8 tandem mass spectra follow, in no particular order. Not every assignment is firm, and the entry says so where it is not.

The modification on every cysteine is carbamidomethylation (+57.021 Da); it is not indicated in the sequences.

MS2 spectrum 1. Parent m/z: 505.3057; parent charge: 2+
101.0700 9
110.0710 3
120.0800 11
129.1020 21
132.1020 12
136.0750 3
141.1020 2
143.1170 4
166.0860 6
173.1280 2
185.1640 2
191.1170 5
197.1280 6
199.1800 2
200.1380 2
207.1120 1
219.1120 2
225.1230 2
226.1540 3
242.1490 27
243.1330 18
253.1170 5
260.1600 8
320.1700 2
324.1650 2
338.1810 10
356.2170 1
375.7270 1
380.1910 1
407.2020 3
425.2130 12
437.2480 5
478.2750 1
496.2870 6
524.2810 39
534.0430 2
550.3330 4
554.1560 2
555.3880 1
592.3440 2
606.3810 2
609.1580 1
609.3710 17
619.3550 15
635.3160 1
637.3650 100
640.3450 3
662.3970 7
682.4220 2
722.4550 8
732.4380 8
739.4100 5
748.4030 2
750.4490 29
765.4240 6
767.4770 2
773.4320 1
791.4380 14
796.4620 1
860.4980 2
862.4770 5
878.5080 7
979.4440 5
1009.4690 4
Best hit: SLHSVIIQL
Certainty: probable
Runners-up: none found
Share of listed intensity explained: 69%; Bond coverage: 6 of 8; Neutral mass: 1008.597 Da
Identified fragments:
101.0700,imm Q
110.0710,imm H
132.1020,y1
173.1280,a2
242.1490,y2-H2O
243.1330,y2-NH3
260.1600,y2
320.1700,b3-H2O
324.1650,int(HSV)
338.1810,b3
356.2170,y3-NH3
375.7270,b7 2+
407.2020,b4-H2O
425.2130,b4
437.2480,int(LHSV)
496.2870,a5
524.2810,b5
609.3710,a6
619.3550,b6-H2O
637.3650,b6
722.4550,a7
732.4380,b7-H2O
750.4490,b7
860.4980,b8-H2O
878.5080,b8

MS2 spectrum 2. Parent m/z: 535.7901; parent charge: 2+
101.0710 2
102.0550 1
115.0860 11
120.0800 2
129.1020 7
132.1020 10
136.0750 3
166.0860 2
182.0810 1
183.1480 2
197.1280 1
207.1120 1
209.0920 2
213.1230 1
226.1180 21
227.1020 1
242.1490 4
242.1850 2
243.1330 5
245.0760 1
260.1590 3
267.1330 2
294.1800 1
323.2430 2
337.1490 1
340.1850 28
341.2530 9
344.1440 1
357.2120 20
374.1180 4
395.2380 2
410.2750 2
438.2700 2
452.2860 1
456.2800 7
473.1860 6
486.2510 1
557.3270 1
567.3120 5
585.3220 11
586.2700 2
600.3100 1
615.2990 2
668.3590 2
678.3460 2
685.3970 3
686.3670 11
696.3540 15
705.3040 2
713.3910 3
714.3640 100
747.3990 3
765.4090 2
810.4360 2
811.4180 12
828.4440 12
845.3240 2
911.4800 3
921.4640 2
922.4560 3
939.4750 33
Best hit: KLVDEEPQL
Certainty: confident
Runners-up: none found
Share of listed intensity explained: 81%; Bond coverage: 7 of 8; Neutral mass: 1069.566 Da
Identified fragments:
101.0710,imm Q
102.0550,imm E
132.1020,y1
209.0920,int(EP-H2O)
226.1180,int(PQ)
227.1020,int(EP)
242.1490,y2-H2O
242.1850,b2
243.1330,y2-NH3
245.0760,int(DE)
260.1590,y2
323.2430,b3-H2O
340.1850,y3-NH3
341.2530,b3
344.1440,int(VDE)
357.2120,y3
374.1180,int(DEE)
438.2700,b4-H2O
456.2800,b4
473.1860,int(VDEE)
486.2510,y4
557.3270,a5
567.3120,b5-H2O
585.3220,b5
615.2990,y5
686.3670,a6
696.3540,b6-H2O
714.3640,b6
811.4180,b7
911.4800,a8
921.4640,b8-H2O
922.4560,b8-NH3
939.4750,b8

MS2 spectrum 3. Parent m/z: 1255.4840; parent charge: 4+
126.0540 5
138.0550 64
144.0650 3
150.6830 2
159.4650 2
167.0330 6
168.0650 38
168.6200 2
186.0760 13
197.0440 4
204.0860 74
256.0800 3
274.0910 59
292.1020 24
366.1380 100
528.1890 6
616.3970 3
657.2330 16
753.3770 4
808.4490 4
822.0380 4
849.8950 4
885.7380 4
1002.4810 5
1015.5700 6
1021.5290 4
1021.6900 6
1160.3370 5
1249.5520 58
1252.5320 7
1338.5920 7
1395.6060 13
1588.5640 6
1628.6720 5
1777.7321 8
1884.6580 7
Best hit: no reliable match
Neutral mass: 5017.907 Da

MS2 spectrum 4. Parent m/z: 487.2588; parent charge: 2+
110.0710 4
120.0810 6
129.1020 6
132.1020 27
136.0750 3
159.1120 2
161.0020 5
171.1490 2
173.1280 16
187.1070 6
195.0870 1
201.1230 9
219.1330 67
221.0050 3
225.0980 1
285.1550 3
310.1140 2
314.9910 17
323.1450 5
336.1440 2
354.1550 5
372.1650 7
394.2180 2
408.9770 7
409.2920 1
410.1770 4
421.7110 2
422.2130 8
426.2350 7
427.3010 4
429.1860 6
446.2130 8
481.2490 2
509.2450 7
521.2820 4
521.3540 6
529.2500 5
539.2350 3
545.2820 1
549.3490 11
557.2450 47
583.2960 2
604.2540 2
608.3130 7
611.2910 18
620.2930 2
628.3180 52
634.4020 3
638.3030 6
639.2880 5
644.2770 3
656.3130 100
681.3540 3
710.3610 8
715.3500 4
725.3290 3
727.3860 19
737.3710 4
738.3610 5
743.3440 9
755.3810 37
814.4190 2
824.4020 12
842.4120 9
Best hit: FSHGQVVSL
Certainty: probable
Runners-up: none found
Share of listed intensity explained: 73%; Bond coverage: 6 of 8; Neutral mass: 972.503 Da
Identified fragments:
110.0710,imm H
120.0810,imm F
132.1020,y1
159.1120,int(VS-CO)
187.1070,int(VS)
195.0870,int(HG)
201.1230,y2-H2O
219.1330,y2
225.0980,int(SH)
285.1550,int(GQV)
323.1450,int(HGQ)
354.1550,b3-H2O
372.1650,b3
410.1770,int(SHGQ)
421.7110,b8 2+
422.2130,int(HGQV)
429.1860,b4
529.2500,a5
539.2350,b5-H2O
557.2450,b5
628.3180,a6
638.3030,b6-H2O
639.2880,b6-NH3
656.3130,b6
727.3860,a7
737.3710,b7-H2O
738.3610,b7-NH3
755.3810,b7
814.4190,a8
824.4020,b8-H2O
842.4120,b8

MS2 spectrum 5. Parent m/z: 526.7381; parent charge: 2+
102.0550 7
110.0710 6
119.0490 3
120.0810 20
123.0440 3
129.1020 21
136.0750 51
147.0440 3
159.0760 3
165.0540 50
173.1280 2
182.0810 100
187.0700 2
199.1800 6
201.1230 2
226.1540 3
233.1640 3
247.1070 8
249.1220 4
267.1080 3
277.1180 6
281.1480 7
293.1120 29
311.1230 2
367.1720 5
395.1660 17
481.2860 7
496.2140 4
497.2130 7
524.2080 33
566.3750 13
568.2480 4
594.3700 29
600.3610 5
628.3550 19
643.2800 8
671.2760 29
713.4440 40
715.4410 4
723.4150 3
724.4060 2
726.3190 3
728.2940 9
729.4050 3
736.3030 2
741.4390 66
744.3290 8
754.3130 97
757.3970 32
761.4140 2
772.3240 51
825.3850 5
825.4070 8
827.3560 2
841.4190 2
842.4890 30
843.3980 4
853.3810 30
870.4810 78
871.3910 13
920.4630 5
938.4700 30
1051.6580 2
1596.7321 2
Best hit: DAAHEFTVY
Certainty: confident
Runners-up: none found
Share of listed intensity explained: 49%; Bond coverage: 6 of 8; Neutral mass: 1051.462 Da
Identified fragments:
102.0550,imm E
110.0710,imm H
120.0810,imm F
136.0750,imm Y
159.0760,a2
173.1280,int(TV-CO)
182.0810,y1
187.0700,b2
201.1230,int(TV)
249.1220,int(FT)
267.1080,int(HE)
277.1180,int(EF)
281.1480,y2
367.1720,a4
395.1660,b4
496.2140,a5
524.2080,b5
643.2800,a6
671.2760,b6
744.3290,a7
754.3130,b7-H2O
772.3240,b7
843.3980,a8
853.3810,b8-H2O
871.3910,b8

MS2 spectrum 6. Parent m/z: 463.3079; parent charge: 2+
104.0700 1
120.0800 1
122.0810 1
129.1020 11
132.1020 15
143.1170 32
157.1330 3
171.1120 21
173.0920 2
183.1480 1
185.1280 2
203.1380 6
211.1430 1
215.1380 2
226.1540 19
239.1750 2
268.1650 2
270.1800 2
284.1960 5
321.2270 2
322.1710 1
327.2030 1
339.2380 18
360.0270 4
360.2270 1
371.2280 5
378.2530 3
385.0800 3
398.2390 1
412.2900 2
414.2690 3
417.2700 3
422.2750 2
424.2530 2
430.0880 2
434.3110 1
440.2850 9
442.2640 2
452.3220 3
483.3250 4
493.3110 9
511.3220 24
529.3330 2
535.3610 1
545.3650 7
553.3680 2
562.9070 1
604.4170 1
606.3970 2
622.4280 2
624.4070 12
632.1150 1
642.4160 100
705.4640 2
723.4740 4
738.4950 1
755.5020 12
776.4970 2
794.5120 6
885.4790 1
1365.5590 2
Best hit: GLLPKLTAL
Certainty: confident
Runners-up: none found
Share of listed intensity explained: 80%; Bond coverage: 7 of 8; Neutral mass: 924.601 Da
Identified fragments:
132.1020,y1
143.1170,a2
171.1120,b2
173.0920,int(TA)
183.1480,int(LP-CO)
185.1280,y2-H2O
203.1380,y2
211.1430,int(LP)
215.1380,int(LT)
226.1540,int(PK)
284.1960,b3
339.2380,int(LPK)
378.2530,y7 2+
414.2690,int(KLTA)
417.2700,y4
440.2850,int(PKLT)
452.3220,int(LLPK)
511.3220,int(PKLTA)
545.3650,y5
604.4170,b6-H2O
622.4280,b6
624.4070,y6-H2O
642.4160,y6
705.4640,b7-H2O
723.4740,b7
755.5020,y7
776.4970,b8-H2O
794.5120,b8

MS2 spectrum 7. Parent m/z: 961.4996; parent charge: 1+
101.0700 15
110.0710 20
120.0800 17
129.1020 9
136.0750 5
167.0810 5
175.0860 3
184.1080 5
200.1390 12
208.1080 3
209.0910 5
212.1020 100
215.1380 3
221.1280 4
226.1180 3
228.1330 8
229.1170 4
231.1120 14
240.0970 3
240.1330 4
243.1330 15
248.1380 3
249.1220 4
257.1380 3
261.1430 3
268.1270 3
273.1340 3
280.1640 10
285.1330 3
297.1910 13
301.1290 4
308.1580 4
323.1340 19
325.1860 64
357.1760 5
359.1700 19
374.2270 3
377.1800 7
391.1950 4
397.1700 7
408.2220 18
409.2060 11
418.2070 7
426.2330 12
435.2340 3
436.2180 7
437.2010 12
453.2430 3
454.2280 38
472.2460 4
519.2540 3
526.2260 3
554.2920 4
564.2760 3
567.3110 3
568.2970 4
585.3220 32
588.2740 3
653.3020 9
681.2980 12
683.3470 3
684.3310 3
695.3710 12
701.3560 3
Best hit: FTQPNIEL
Certainty: probable
Runners-up: none found
Share of listed intensity explained: 20%; Bond coverage: 4 of 7; Neutral mass: 960.492 Da
Identified fragments:
101.0700,imm Q
120.0800,imm F
221.1280,a2
243.1330,y2-H2O
249.1220,b2
261.1430,y2
374.2270,y3
377.1800,b3
567.3110,y5-H2O
568.2970,y5-NH3
585.3220,y5
588.2740,b5
683.3470,b6-H2O
684.3310,b6-NH3
695.3710,y6-H2O
701.3560,b6

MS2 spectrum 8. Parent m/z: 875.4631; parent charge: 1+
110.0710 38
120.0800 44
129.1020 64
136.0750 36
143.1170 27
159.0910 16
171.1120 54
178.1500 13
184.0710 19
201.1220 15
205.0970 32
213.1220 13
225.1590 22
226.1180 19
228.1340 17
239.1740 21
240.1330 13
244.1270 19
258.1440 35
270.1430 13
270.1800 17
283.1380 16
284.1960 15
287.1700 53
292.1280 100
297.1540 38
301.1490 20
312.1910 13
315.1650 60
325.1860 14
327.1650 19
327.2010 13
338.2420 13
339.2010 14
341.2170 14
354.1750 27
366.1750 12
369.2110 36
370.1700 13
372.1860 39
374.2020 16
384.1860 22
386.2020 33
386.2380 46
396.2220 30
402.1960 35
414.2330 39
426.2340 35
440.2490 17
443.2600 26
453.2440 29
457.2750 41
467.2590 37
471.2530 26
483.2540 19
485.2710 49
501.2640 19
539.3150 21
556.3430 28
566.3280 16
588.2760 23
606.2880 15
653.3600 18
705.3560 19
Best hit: VAVGSGLSW
Certainty: probable
Runners-up: none found
Share of listed intensity explained: 42%; Bond coverage: 7 of 8; Neutral mass: 874.456 Da
Identified fragments:
143.1170,a2
159.0910,imm W
171.1120,b2
205.0970,y1
226.1180,int(VGS-H2O)
228.1340,int(AVG)
240.1330,int(SGL-H2O)
244.1270,int(VGS)
258.1440,int(SGL)
270.1800,b3
292.1280,y2
301.1490,int(VGSG)
315.1650,int(AVGS)
327.2010,b4
386.2380,a5
396.2220,b5-H2O
414.2330,b5
443.2600,a6
453.2440,b6-H2O
471.2530,b6
566.3280,b7-H2O
588.2760,y6-H2O
606.2880,y6
653.3600,b8-H2O
705.3560,y7

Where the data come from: The spectra come from peptides that were not subjected to protease digestion. The peptides were measured on Orbitrap Fusion Lumos.